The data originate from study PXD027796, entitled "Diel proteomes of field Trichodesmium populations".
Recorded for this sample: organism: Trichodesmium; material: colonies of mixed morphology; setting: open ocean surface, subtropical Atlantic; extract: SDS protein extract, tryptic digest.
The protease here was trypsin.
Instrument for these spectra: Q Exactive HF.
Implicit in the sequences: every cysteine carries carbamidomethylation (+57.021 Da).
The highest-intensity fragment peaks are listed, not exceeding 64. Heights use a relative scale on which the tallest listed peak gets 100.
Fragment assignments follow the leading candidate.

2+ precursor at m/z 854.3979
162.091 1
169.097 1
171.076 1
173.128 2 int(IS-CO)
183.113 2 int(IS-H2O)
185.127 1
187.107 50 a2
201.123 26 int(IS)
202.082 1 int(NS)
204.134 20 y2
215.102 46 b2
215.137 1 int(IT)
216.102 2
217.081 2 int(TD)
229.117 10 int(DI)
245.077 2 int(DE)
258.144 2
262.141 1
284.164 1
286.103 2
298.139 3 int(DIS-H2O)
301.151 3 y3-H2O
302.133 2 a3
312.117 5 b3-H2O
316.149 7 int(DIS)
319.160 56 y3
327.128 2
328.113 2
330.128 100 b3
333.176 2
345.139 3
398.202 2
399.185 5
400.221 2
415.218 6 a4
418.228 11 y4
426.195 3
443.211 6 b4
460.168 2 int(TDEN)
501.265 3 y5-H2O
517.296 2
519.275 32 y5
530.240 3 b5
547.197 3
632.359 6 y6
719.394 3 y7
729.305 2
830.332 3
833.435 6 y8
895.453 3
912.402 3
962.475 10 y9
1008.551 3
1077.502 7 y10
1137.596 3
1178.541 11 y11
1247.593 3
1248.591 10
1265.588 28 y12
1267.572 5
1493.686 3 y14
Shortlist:
  DVDISTDENSITVN[Deamidated]GK (confidence 0.99)
Modifications: deamidation on N14
Elemental formula: C69H114N18O32
Error: -2.0 ppm
Backbone bonds with an ion: 13 of 15
Precursor neutral mass: 1706.781 Da
Order taken from the database: D1-V2, G15-K16